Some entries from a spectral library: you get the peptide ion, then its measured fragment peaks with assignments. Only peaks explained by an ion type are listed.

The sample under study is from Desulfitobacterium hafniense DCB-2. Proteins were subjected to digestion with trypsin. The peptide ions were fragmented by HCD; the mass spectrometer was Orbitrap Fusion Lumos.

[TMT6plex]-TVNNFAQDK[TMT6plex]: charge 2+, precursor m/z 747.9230
1) 1119.569,45 <b8>
2) 1065.558,39 <y7>
3) 1004.542,25 <b7>
4) 951.515,37 <y6>
5) 876.483,70 <b6>
6) 837.471,59 <y5>
7) 805.445,126 <b5>
8) 777.450,126 <a5>
9) 690.402,144 <y4>
10) 658.376,233 <b4>
11) 630.381,94 <a4>
12) 619.365,118 <y3>
13) 602.339,42 <y3-NH3>
14) 544.332,188 <b3>
15) 516.337,47 <a3>
16) 491.306,120 <y2>
17) 430.289,183 <b2>
18) 412.278,36 <b2-H2O>
19) 402.294,109 <a2>
20) 376.278,497 <y1>
21) 376.163,39 <NNF internal>
22) 331.220,421 <b1>
23) 303.224,204 <a1>
24) 230.171,1000 <intact tag>
25) 229.094,48 <NN internal>
26) 120.081,31 <immonium F>
Confidence in the match: 0.99

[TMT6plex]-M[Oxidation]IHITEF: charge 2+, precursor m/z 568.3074
1) 740.436,34 <b4>
2) 676.437,115 <b4-CH4SO>
3) 627.352,660 <b3>
4) 599.357,163 <a3>
5) 563.353,1000 <b3-CH4SO>
6) 490.292,546 <b2>
7) 462.297,163 <a2>
8) 426.294,594 <b2-CH4SO>
9) 421.246,73 <b5 2+>
10) 412.241,150 <b5-H2O 2+>
11) 377.208,378 <b1>
12) 370.722,46 <b4 2+>
13) 277.120,230 <y2-H2O>
14) 230.171,227 <intact tag>
15) 166.087,156 <y1>
16) 120.081,106 <immonium F>
17) 110.072,675 <immonium H>
Confidence in the match: 0.99

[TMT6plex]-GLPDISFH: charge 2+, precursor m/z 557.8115
1) 959.542,49 <b7>
2) 941.526,33 <b7-H2O>
3) 931.547,77 <a7>
4) 812.473,238 <b6>
5) 794.463,184 <b6-H2O>
6) 784.481,53 <a6>
7) 725.441,187 <b5>
8) 697.446,50 <a5>
9) 612.357,786 <b4>
10) 400.278,303 <b2>
11) 390.179,46 <y3>
12) 372.283,250 <a2>
13) 326.172,36 <LPD internal>
14) 303.146,127 <y2>
15) 287.193,117 <b1>
16) 285.137,50 <y2-H2O>
17) 230.171,230 <intact tag>
18) 213.088,70 <PD internal>
19) 156.077,1000 <y1>
20) 120.081,244 <immonium F>
21) 110.072,491 <immonium H>
Confidence in the match: 0.99

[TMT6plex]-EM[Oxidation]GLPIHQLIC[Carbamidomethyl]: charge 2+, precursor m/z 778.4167
1) 1023.554,80 <b7>
2) 995.558,31 <a7>
3) 959.553,63 <b7-CH4SO>
4) 886.494,1000 <b6>
5) 858.499,289 <a6>
6) 822.496,733 <b6-CH4SO>
7) 773.410,139 <b5>
8) 709.411,171 <b5-CH4SO>
9) 676.357,734 <b4>
10) 670.337,34 <y5>
11) 648.362,173 <a4>
12) 632.853,34 <b9 2+>
13) 612.358,545 <b4-CH4SO>
14) 576.310,312 <b8 2+>
15) 563.272,211 <b3>
16) 515.267,42 <y4-H2O>
17) 512.281,285 <b7 2+>
18) 506.251,41 <b2>
19) 499.274,154 <b3-CH4SO>
20) 476.264,53 <PIHQ internal>
21) 442.252,34 <b2-CH4SO>
22) 387.209,73 <y3-H2O>
23) 379.211,103 <IHQ internal>
24) 359.215,88 <b1>
25) 355.235,35 <QLI internal>
26) 348.205,50 <PIH internal>
27) 331.219,86 <a1>
28) 292.134,94 <y2>
29) 266.126,310 <HQ internal>
30) 242.151,76 <QL internal>
31) 230.171,70 <intact tag>
32) 214.156,78 <QL-CO internal>
33) 179.049,189 <y1>
34) 110.072,865 <immonium H>
Confidence in the match: 0.99

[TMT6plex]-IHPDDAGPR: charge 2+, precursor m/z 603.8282
1) 935.479,67 <b7>
2) 878.462,52 <b6>
3) 864.398,310 <y8>
4) 807.423,227 <b5>
5) 727.339,360 <y7>
6) 710.311,39 <y7-NH3>
7) 692.396,110 <b4>
8) 630.287,44 <y6>
9) 613.260,40 <y6-NH3>
10) 515.259,342 <y5>
11) 498.232,35 <y5-NH3>
12) 480.315,365 <b2>
13) 468.245,37 <b7 2+>
14) 465.175,57 <HPDD internal>
15) 456.175,25 <PDDAG internal>
16) 452.320,141 <a2>
17) 439.734,24 <b6 2+>
18) 432.703,45 <y8 2+>
19) 404.215,100 <b5 2+>
20) 400.232,1000 <y4>
21) 383.205,93 <y4-NH3>
22) 350.146,23 <HPD internal>
23) 343.256,394 <b1>
24) 329.194,40 <y3>
25) 328.115,102 <PDD internal>
26) 315.261,293 <a1>
27) 312.168,148 <y3-NH3>
28) 272.172,34 <y2>
29) 255.146,254 <y2-NH3>
30) 235.120,60 <HP internal>
31) 230.171,623 <intact tag>
32) 213.088,32 <PD internal>
33) 175.120,84 <y1>
34) 158.093,35 <y1-NH3>
35) 110.072,160 <immonium H>
Confidence in the match: 0.99

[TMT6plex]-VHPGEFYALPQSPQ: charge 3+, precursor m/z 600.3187
1) 1243.667,51 <b9>
2) 1215.673,46 <a9>
3) 1131.587,189 <b8 isotope>
4) 1130.583,147 <b8>
5) 1103.591,47 <a8 isotope>
6) 1102.588,44 <a8>
7) 1060.550,96 <b7 isotope>
8) 1059.546,89 <b7>
9) 1032.554,44 <a7 isotope>
10) 1031.551,37 <a7>
11) 896.484,104 <b6>
12) 868.490,36 <a6>
13) 749.416,118 <b5>
14) 721.421,30 <a5>
15) 665.294,33 <PGEFYA internal>
16) 620.373,24 <b4>
17) 594.256,24 <PGEFY internal>
18) 565.797,136 <b8 2+>
19) 530.278,206 <b7 2+>
20) 466.299,554 <b2>
21) 448.747,457 <b6 2+>
22) 439.741,27 <b6-H2O 2+>
23) 438.304,56 <a2>
24) 431.194,67 <PGEF internal>
25) 375.212,322 <b5 2+>
26) 331.162,129 <y3>
27) 329.240,148 <b1>
28) 313.152,176 <y3-H2O>
29) 310.691,73 <b4 2+>
30) 301.245,38 <a1>
31) 284.125,114 <PGE internal>
32) 244.130,1000 <y2>
33) 230.171,93 <intact tag>
34) 227.103,102 <y2-NH3>
35) 226.119,297 <y2-H2O>
36) 216.099,29 <QS internal>
37) 185.093,63 <SP internal>
38) 157.098,64 <SP-CO internal>
39) 155.082,30 <PG internal>
40) 147.077,359 <y1>
41) 136.076,90 <immonium Y>
42) 120.081,46 <immonium F>
43) 110.072,62 <immonium H>
Confidence in the match: 0.99